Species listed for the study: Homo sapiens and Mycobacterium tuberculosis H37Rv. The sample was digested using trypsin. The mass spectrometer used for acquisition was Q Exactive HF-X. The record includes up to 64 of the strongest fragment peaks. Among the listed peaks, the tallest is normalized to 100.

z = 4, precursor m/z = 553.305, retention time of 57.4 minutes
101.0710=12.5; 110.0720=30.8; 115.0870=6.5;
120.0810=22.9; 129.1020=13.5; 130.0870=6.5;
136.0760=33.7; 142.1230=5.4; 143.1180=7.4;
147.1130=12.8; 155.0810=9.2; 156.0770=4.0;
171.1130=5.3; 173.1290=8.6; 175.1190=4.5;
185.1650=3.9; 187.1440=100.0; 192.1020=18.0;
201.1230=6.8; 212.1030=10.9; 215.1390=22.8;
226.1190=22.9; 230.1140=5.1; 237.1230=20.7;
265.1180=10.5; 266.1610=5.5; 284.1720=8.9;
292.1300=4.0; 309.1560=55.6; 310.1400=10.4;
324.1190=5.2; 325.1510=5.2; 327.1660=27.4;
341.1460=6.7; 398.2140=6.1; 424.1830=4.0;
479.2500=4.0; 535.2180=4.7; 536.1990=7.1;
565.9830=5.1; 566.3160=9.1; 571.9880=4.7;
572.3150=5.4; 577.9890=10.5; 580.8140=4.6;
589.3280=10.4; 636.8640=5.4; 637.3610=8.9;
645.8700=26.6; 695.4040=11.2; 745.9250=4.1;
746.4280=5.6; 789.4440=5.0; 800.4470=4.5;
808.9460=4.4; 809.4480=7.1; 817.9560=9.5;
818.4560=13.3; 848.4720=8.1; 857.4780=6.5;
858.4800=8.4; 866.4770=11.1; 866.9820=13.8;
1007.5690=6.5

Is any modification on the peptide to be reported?
No.

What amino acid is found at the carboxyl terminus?
K = lysine.

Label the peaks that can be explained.
y(1) +K at 147.1130, y(2) +H at 284.1720, y(3) +N at 398.2140, y(7) at 858.4800, y(9)++ +YR at 589.3280, y(10)++ +L at 645.8700, y(11)++ +V at 695.4040, y(12)++ +T at 745.9250, y(13)++ +S at 789.4440, y(14)++ +G at 817.9560, y(15)++ +P at 866.4770, y(15)+++ at 577.9890, b(2) +TI at 215.1390, b(4) +YT at 479.2500, y(1)-H2O at 129.1020, y(1)-NH3 at 130.0870, y(2)-H2O at 266.1610, y(9)-NH3++ at 580.8140, y(10)-H2O++ at 636.8640, y(10)-NH3++ at 637.3610, y(14)-H2O++ at 808.9460, y(14)-NH3++ at 809.4480, a(2) at 187.1440, internal PG at 155.0810, internal TV-CO at 173.1290, internal TV at 201.1230, internal YT-CO at 237.1230, internal YT at 265.1180, imm H at 110.0720, imm F at 120.0810, imm Y at 136.0760, y(12)++ 13C at 746.4280, y(14)++ 13C at 818.4560, y(15)++ 13C at 866.9820

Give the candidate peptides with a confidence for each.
{"TIYTPGSTVLYRIFTVNHK": 0.99}